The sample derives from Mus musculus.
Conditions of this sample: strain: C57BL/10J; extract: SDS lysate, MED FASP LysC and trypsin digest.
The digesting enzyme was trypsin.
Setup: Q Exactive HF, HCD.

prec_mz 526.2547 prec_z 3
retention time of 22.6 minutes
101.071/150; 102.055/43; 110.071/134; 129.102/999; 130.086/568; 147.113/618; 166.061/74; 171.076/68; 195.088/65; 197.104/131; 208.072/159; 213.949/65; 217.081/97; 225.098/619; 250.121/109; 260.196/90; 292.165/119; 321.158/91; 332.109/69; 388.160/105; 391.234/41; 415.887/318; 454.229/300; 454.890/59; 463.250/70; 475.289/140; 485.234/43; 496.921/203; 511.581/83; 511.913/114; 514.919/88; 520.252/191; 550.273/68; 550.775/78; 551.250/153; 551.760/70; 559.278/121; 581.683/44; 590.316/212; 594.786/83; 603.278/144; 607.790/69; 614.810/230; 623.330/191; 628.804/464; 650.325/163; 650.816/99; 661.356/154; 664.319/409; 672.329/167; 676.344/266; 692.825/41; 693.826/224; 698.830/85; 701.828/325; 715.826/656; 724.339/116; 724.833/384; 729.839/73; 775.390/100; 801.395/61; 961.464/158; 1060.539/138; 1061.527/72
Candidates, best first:
- TDDQRNRLQEACK | very likely
Elemental formula: C61H105N23O24S
Theoretical neutral mass: 1575.7424 Da
Share of listed intensity explained: 50%
Bonds covered: 5 of 12
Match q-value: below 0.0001
Source protein: cAMP-dependent protein kinase type II-beta regulatory subunit (Prkar2b, P31324)
Protein positions: 136-148
Measured neutral mass: 1575.742 Da
Order not fixed by the main ion series: T1-D2, Q4-E10
Assigned peaks:
* 147.113 = y1 +K
* 250.121 = y2 +C
* 321.158 = y3 +A
* 623.330 = y10 2+
* 415.887 = y10 3+
* 454.229 = y11 3+ +D
* 217.081 = b2 +TD
* 332.109 = b3 +D
* 628.804 = b10 2+
* 664.319 = b11 2+ +A
* 715.826 = b12 2+ +C
* 129.102 = y1-H2O
* 130.086 = y1-NH3
* 550.775 = y9-NH3 2+
* 614.810 = y10-NH3 2+
* 672.329 = y11-NH3 2+
* 729.839 = y12-NH3 2+
* 520.252 = p-H2O 3+
* 101.071 = Q immonium
* 102.055 = E immonium